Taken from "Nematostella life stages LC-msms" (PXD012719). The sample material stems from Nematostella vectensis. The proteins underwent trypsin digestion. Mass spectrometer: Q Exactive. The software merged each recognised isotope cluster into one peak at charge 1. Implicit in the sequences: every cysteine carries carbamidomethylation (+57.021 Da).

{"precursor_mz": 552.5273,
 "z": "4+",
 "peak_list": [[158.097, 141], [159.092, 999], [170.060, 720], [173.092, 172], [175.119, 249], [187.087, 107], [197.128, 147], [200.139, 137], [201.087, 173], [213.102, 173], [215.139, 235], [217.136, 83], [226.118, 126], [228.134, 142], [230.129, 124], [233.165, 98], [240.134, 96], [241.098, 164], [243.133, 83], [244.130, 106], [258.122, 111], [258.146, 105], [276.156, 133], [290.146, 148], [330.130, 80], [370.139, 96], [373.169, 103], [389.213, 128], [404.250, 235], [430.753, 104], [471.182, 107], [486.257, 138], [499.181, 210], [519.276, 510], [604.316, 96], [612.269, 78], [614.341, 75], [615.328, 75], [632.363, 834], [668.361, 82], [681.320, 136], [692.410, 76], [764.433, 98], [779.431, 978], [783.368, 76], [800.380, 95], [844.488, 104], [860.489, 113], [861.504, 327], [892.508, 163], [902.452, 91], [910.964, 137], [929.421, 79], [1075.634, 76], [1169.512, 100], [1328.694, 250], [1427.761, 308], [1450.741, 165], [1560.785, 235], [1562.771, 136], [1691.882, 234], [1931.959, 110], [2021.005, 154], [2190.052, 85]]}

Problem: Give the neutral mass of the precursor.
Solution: Applying (m/z − 1.00728) × 4 yields 2206.080 Da.

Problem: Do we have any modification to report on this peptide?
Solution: No modifications to list.

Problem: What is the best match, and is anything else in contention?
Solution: WAEELQDKADELFLDKEK 99%

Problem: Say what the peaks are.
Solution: 159.09 is Imm-W | 779.43 is y6 | 632.36 is y5 | 519.28 is y4 | 404.25 is y3 | 1560.79 is y13-H2O | 215.14 is EL-CO internal | 1691.88 is y14 | 201.09 is AE internal | 173.09 is AE-CO internal | 1450.74 is y12 | 892.51 is y7 | 2021.01 is y17 | 486.26 is LDKE internal | 910.96 is y15^2+ | 200.14 is KA internal | 276.16 is y2 | 230.13 is a2 | 258.12 is b2 | 1931.96 is b16 | 244.13 is DK internal | 258.15 is y2-H2O | 373.17 is DKE internal | 1169.51 is b10-NH3 | 604.32 is y10^2+ | 902.45 is y15-NH3^2+ | 243.13 is EL internal | 668.36 is y11^2+ | 330.13 is AEE internal | 614.34 is y5-H2O | 615.33 is y5-NH3

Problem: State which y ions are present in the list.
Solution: y2, y3, y4, y5, y6, y7, y10, y11, y12, y14, y15 and y17.

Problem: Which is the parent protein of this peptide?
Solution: Spermatogenesis-associated protein 20-like TRX domain-containing protein (NEMVEDRAFT_v1g171824, A7SLB5), residues 550 to 567.

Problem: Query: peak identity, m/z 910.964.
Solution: That peak, m/z 910.964, is y15^2+: the last 15 residues (ELQDKADELFLDKEK), charge 2+.